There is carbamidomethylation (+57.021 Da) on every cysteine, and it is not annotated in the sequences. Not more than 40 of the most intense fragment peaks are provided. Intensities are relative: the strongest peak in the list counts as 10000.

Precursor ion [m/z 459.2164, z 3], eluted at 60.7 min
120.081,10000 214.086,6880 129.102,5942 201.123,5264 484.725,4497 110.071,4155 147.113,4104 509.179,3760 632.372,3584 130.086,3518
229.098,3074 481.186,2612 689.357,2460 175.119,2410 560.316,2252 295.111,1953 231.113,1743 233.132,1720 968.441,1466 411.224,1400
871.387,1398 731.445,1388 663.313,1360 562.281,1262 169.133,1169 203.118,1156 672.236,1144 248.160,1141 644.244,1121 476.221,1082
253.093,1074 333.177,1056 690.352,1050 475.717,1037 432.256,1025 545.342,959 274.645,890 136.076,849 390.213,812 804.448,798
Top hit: FM(ox)LPGDHTQGEK [99%]
Error: +2.6 ppm
Share of listed intensity explained: 46%
Backbone bonds with an ion: 6 of 11
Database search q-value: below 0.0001
Protein: Metalloreductase STEAP3 (Steap3, Q8CI59)
Organism: Mus musculus
Residues whose order the peaks leave open: F1-M2, G5-H7, T8-Q9, G10-E11
Fragment assignments: imm. H 110.07, imm. F 120.08, y1-H2O 129.10, y1-NH3 130.09, y1 147.11, b2-CH4SO 231.11, b2 295.11, y3 333.18, y9-H2O 2+ 475.72, y9-H2O 2+ isotope 476.22, y9 2+ 484.73, y5 562.28, y8 871.39, y9 968.44

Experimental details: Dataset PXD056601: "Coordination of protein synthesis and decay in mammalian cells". Source organism: Mus musculus. Proteins were proteolysed with trypsin. How were the spectra acquired? On Orbitrap Exploris 480, using HCD.